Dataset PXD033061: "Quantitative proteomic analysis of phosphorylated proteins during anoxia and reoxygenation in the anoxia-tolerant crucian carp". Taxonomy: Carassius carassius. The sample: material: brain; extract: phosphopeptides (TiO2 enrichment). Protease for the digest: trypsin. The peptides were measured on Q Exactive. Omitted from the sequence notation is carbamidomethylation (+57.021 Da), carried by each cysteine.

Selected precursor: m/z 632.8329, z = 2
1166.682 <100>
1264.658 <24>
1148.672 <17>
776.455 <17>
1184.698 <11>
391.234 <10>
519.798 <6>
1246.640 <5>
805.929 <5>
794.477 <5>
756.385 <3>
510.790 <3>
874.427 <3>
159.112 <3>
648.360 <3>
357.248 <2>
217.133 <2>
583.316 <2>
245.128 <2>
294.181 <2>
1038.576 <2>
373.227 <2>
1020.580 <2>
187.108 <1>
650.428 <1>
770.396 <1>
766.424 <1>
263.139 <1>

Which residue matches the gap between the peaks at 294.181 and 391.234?
A difference of 97.053 is observed; it matches proline (P), residue mass 97.053.

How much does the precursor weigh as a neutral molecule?
(m/z − 1.00728) × 2 = 1263.651 Da.

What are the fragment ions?
y(2) +FK = 294.18, y(3) +P = 391.23, y(6) +FKK = 794.48, b(6) = 874.43, b(5)-H3PO4 = 648.36, b(6)-H3PO4 = 776.46, b(8)-H3PO4 = 1020.58, b(8)-H3PO4²⁺ = 510.79, precursor = 1264.66

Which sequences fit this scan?
RFS(ph)FKKPFK
Probability correct: 0.99
Next best: nothing close

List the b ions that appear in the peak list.
b6.

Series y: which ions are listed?
y2, y3 and y6.

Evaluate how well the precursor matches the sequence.
We calculate m/z 632.8337, so the error is -1.3 ppm.